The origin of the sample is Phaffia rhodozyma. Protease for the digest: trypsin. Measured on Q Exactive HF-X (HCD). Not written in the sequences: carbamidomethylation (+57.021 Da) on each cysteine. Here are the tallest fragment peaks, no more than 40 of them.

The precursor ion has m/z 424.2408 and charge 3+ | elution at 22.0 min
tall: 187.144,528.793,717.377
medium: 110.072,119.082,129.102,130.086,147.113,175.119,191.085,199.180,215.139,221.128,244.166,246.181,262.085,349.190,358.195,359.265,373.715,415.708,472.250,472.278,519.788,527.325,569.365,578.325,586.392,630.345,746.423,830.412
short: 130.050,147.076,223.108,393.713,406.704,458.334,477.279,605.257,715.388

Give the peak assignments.
  175.119 y1
  477.279 y4
  578.325 y5
  715.388 y6
  358.195 y6(2+)
  830.412 y7
  415.708 y7(2+)
  472.250 y8(2+)
  528.793 y9(2+)
  215.139 b2
  349.190 y6-18(2+)
  406.704 y7-18(2+)
  519.788 y9-18(2+)
  187.144 a2
  110.072 imm. H

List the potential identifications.
TILLDHTSSKR
Confidence: 0.99